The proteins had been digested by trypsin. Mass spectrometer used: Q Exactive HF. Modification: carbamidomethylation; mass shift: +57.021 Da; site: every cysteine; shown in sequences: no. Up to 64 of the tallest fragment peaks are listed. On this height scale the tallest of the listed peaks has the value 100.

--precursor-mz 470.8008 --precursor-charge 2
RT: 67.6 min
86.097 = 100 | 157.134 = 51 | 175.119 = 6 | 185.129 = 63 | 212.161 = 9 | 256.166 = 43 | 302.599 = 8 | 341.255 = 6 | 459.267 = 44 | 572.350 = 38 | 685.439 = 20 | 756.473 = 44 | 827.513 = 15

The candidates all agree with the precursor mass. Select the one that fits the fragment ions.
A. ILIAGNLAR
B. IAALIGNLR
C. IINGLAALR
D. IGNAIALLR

Choice B, IAALIGNLR.

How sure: 99%
Fragment assignments: y1 = 175.12, y4 = 459.27, y5 = 572.35, y6 = 685.44, y7 = 756.47, y8 = 827.51, b2 = 185.13, b3 = 256.17, a2 = 157.13, L/I immonium = 86.10